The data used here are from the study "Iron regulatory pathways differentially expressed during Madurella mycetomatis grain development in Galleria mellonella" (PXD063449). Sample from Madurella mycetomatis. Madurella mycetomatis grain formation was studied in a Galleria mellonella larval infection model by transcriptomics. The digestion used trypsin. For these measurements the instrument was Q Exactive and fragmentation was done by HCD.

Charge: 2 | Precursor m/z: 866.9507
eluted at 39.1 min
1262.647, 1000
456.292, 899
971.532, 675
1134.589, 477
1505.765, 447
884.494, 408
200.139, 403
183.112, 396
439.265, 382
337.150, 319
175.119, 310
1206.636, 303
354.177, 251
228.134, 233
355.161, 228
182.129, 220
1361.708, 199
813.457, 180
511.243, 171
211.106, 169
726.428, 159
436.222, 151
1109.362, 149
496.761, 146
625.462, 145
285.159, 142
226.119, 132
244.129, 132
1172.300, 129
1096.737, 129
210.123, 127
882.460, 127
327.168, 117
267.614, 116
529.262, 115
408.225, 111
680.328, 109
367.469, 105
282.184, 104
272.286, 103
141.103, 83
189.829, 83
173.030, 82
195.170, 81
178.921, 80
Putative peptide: QVGSVGAYSASNGVPAIR (confidence 99%)
Mods: none; Molecular formula: C74H121N23O25; Calculated monoisotopic mass: 1731.8904 Da; Source protein: Glutamate pyruvate transaminase (MMYC01_200025, A0A150ASR7); Protein positions: 110-127; Species: Madurella mycetomatis; Precursor neutral mass: 1731.887 Da
Assignments:
y1	175.119
a2	200.139
b2-18	210.123
b2-17	211.106
int VGS-18	226.119
b2	228.134
int VGS	244.129
b3	285.159
b4-18	354.177
b4-17	355.161
y4-17	439.265
y4	456.292
y7	726.428
y8	813.457
y9	884.494
y10	971.532
y11	1134.589
y13	1262.647
y14	1361.708
y16	1505.765